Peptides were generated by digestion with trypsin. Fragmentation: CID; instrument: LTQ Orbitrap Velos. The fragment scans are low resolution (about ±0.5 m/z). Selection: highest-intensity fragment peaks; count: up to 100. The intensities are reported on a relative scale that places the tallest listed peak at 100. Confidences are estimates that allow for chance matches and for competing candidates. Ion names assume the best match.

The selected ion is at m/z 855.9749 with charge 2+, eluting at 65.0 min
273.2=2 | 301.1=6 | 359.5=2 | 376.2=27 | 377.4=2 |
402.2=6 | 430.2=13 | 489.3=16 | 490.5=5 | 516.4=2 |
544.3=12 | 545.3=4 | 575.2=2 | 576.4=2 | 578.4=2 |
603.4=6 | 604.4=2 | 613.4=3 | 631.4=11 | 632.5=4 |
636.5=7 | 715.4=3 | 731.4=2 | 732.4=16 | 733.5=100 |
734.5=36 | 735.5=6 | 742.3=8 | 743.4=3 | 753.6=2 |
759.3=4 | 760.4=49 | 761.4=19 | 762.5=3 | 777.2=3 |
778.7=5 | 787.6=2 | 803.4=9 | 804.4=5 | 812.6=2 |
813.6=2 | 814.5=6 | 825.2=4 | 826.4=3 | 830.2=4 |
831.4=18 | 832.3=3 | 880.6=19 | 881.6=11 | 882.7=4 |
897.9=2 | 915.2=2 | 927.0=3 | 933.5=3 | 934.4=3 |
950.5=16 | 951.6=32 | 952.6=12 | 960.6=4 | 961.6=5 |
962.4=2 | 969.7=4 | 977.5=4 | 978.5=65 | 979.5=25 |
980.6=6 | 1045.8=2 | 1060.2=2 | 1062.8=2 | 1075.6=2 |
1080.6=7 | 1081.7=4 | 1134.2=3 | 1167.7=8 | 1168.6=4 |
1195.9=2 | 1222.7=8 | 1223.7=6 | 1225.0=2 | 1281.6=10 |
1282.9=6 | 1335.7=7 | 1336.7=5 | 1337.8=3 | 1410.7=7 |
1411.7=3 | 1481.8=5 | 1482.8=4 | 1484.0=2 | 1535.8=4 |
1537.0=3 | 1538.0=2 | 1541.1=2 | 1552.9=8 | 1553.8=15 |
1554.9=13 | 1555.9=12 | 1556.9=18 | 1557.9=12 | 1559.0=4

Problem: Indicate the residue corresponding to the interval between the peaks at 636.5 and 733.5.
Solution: The separation is 97.0, consistent with proline (P) at residue mass 97.1.

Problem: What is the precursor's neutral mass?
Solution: With 1.00728 as the proton mass, (m/z − 1.00728) × 2 = 1709.935 Da.

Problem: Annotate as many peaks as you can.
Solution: y1+ +K(+229.16) = 376.2, y2+ +L = 489.3, y3+ +F = 636.5, y4+ +P = 733.5, y5+ +F = 880.6, y6+ +A = 951.6, y7+ +E = 1080.6, y8+ +S = 1167.7, y9+ +N = 1281.6, y10+ +E = 1410.7, b1+ +(+229.16)-A = 301.1, b2+ +E = 430.2, b3+ +N = 544.3, b4+ +S = 631.4, b5+ +E = 760.4, b6+ +A = 831.4, b7+ +F = 978.5, b8+ +P = 1075.6, b9+ +F = 1222.7, b10+ +L = 1335.7, b4-H2O+ = 613.4, b5-H2O+ = 742.3, a1+ = 273.2, a2+ = 402.2, a3+ = 516.4, a4+ = 603.4, a5+ = 732.4, a6+ = 803.4, a7+ = 950.5, y1+ 13C = 377.4, y2+ 13C = 490.5, b3+ 13C = 545.3, b4+ 13C = 632.5, y4+ 13C = 734.5, b5+ 13C = 761.4, b6+ 13C = 832.3, y5+ 13C = 881.6, y6+ 13C = 952.6, b7+ 13C = 979.5, y7+ 13C = 1081.7, y8+ 13C = 1168.6, b9+ 13C = 1223.7, b10+ 13C = 1336.7, y10+ 13C = 1411.7

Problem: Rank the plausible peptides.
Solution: {"(+229.16)-AENSEAFPFLK(+229.16)": "99%"}

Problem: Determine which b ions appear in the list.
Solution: b1, b2, b3, b4, b5, b6, b7, b8, b9 and b10.